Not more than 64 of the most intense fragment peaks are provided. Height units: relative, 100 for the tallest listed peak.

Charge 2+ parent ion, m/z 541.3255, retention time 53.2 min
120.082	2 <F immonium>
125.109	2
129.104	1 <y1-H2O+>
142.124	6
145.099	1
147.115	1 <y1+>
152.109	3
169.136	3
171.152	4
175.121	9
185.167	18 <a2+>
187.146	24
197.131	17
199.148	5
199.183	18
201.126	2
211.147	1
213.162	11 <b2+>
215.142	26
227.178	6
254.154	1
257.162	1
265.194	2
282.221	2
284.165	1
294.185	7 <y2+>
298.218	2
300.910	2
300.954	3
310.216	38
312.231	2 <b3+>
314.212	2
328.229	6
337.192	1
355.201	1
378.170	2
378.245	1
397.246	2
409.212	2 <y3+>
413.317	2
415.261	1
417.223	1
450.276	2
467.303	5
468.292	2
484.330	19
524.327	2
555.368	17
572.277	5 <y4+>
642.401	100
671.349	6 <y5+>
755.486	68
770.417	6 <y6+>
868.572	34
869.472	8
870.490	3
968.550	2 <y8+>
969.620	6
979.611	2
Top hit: IVVVVYDFK (90%)
Elemental formula: C54H84N10O13
Monoisotopic mass: 1080.6219 Da
Error: +13.4 ppm
Matched intensity: 12%
Bond coverage: 8 of 8
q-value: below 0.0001
Order not shown by the fragments: none

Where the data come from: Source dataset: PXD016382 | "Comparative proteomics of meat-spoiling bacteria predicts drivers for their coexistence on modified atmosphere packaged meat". The sample: material: bacterial cells; medium: meat simulation medium; time: exponential growth phase. Proteins were digested with trypsin. Spectra were acquired by HCD fragmentation; the instrument was Q Exactive HF-X.